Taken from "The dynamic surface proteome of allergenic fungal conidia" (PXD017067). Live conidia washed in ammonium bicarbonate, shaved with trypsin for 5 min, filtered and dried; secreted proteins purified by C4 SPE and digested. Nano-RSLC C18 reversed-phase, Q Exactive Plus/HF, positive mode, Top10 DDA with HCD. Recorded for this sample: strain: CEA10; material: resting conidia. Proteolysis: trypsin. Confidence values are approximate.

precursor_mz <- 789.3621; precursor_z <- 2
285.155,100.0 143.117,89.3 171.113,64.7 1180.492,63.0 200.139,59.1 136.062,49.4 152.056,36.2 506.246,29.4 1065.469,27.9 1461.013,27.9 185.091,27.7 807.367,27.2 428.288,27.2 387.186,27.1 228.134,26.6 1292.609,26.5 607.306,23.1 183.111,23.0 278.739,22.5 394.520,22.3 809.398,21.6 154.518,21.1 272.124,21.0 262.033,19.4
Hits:
1) GLNIDEEAETTEEK: 0.90
PTMs: none | Monoisotopic mass: 1576.7104 Da | Precursor mass error: -0.5 ppm | Intensity explained: 58% | Bond coverage: 6 of 13 | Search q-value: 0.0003 | Protein: Heat shock protein 90 (hsp90, P40292) | Protein positions: 672-685 | Residues the ladder does not order: G1-L2, A8-T10, T11-K14
Assigned peaks: 506.246 -> y4, 807.367 -> y7 +AET, 1065.469 -> y9 +EE, 1180.492 -> y10 +D, 171.113 -> b2 +GL, 285.155 -> b3 +N, 387.186 -> y3-H2O, 143.117 -> a2, 200.139 -> int(LN-CO), 228.134 -> int(LN)